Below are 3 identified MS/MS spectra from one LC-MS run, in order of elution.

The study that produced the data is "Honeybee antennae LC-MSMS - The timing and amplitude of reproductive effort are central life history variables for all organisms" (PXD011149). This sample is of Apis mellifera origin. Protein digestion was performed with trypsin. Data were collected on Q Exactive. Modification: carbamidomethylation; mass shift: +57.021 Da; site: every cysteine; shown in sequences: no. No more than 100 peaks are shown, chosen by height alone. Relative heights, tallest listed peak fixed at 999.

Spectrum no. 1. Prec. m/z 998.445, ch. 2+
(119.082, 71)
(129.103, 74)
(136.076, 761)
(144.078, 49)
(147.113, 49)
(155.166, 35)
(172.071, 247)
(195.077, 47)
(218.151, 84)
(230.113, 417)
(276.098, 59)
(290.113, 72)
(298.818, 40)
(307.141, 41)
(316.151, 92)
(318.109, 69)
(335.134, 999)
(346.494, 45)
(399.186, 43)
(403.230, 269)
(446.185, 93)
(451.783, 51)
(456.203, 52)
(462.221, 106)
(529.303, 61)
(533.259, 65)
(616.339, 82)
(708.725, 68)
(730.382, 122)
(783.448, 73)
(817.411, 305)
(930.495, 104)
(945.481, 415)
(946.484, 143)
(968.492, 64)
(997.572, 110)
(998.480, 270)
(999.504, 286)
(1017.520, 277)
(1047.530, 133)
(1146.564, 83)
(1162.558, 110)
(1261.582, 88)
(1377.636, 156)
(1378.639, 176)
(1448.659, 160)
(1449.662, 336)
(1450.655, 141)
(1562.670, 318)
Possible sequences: {"NGYVDADDESLSNNVNAAK": "very high"}
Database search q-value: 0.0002
Precursor neutral mass: 1994.875 Da
Order not fixed by the main ion series: N1-G2, D5-D7, N14-V15, N16-A17
Marked peaks: 129.10 y1-H2O | 136.08 imm. Y | 144.08 a2 | 147.11 y1 | 172.07 b2 | 218.15 y2 | 307.14 a3 | 318.11 b3-NH3 | 335.13 b3 | 403.23 y4 | 616.34 y6 | 730.38 y7 | 817.41 y8 | 930.50 y9 | 1017.52 y10 | 1146.56 y11 | 1261.58 y12 | 1562.67 y15
Probably mixed in: TQTDVASEDTPTTLADAEK (2+), giving 230.11 b2 | 446.19 b4 | 462.22 y4 | 533.26 y5 | 945.48 y9 | 1377.64 y13

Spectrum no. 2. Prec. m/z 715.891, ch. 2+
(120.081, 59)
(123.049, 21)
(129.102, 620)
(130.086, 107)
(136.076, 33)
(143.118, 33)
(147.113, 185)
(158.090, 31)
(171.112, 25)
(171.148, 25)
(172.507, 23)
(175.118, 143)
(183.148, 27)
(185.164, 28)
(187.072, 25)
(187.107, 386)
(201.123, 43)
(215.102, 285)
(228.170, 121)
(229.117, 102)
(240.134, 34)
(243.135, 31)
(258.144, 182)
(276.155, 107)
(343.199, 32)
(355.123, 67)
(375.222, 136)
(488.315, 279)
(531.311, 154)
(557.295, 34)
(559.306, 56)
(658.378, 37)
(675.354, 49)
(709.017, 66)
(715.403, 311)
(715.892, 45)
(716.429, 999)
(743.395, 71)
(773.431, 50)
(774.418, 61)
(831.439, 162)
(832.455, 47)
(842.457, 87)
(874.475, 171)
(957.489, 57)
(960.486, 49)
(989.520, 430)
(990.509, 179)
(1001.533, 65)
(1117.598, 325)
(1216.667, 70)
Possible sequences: {"DVVKDTLEGVVEK": "very high"}
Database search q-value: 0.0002
Precursor neutral mass: 1429.767 Da
Order not fixed by the main ion series: L7-E8
Marked peaks: 129.10 y1-H2O | 130.09 y1-NH3 | 147.11 y1 | 187.07 internal EG | 187.11 a2 | 201.12 internal VE-CO | 215.10 b2 | 228.17 internal VK | 229.12 internal VE | 243.14 internal LE | 258.14 y2-H2O | 276.16 y2 | 343.20 internal VKD | 375.22 y3 | 531.31 y5 | 557.30 b5 | 559.31 y10^2 | 658.38 y12^2 | 715.89 precursor^2 | 773.43 y7 | 874.48 y8 | 957.49 b9 | 989.52 y9 | 1117.60 y10 | 1216.67 y11

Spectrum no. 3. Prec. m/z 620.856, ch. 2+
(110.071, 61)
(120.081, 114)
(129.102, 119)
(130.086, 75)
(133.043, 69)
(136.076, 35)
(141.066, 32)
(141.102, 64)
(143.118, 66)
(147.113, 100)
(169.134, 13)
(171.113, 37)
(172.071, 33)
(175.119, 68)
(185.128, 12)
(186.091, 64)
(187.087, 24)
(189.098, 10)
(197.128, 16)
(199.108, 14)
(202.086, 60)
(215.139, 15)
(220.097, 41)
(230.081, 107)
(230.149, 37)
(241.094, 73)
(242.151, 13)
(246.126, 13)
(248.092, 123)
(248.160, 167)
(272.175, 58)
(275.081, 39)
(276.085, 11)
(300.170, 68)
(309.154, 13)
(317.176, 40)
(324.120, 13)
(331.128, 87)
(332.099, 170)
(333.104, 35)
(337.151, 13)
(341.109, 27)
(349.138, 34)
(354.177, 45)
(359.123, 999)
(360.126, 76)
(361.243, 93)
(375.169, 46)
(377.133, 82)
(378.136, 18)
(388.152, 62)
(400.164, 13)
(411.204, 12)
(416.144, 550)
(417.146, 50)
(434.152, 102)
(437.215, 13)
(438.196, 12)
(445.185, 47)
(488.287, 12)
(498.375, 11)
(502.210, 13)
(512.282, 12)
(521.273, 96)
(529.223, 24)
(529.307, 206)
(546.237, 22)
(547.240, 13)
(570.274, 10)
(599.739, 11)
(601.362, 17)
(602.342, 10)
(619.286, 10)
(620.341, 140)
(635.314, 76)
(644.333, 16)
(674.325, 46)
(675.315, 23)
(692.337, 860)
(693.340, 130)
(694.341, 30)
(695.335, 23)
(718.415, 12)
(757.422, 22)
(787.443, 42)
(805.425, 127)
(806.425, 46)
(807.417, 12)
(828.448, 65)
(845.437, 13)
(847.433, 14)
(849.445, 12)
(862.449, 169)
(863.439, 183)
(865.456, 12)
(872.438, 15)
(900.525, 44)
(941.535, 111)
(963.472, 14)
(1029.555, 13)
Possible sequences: {"LWLALDPVASR": "high"}
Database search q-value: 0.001
Precursor neutral mass: 1239.697 Da
Order not fixed by the main ion series: L1-W2, P7-S10
Marked peaks: 175.12 y1 | 272.18 a2 | 300.17 b2 | 512.28 y5-NH3 | 529.31 y5 | 644.33 y6 | 757.42 y7 | 828.45 y8 | 941.54 y9